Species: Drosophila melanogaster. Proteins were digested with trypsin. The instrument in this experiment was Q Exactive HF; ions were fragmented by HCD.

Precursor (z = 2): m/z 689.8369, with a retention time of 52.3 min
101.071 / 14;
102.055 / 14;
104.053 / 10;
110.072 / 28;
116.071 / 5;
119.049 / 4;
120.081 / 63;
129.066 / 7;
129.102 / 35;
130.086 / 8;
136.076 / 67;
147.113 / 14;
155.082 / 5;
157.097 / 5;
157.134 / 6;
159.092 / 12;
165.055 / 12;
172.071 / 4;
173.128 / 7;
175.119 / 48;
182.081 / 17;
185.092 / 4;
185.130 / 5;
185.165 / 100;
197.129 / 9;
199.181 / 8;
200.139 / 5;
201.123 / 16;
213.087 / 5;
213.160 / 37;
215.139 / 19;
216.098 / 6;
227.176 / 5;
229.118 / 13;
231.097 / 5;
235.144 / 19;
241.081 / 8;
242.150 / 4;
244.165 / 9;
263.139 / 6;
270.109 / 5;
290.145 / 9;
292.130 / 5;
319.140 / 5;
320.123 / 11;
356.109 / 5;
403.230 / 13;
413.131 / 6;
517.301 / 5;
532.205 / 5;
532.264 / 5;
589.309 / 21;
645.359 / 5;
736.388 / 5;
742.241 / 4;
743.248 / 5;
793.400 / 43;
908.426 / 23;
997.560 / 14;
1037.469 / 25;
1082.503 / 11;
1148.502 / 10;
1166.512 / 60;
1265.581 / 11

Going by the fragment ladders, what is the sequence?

The precursor sits at m/z 689.8369 with charge 2+, so the neutral mass is 1377.659 Da.

y ions read from the C-terminal end; the starting point is water plus a proton (19.018):
y1 175.119: +156.101 = R
y2 290.145: +115.026 = D
y3 403.230: +113.085 = L/I
y4 589.309: +186.079 = W
y6 793.400: +204.091 = a gap (could be F + G, in either order)
y7 908.426: +115.026 = D
y8 1037.469: +129.043 = E
y9 1166.512: +129.043 = E
y10 1265.581: +99.069 = V
From the last y ion up to MH+: 113.09 = L/I

What the steps support is LVEED<gap 204.091>WLDR; they leave the rest open. L stands for leucine or isoleucine, which have the same mass.

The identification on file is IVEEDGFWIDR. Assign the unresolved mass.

204.091 = GF (calculated 204.090)
Total: 1377.656 Da calculated, 1377.659 Da from the precursor.

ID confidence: very high, 99%
Explained peaks: 175.119 [y1], 290.145 [y2], 403.230 [y3], 589.309 [y4], 793.400 [y6], 908.426 [y7], 1037.469 [y8], 1166.512 [y9], 1265.581 [y10], 213.160 [b2], 1148.502 [y9-H2O], 185.165 [a2], 201.123 [int VE-CO], 229.118 [int VE], 320.123 [int DGF], 102.055 [imm(E)], 120.081 [imm(F)], 159.092 [imm(W)]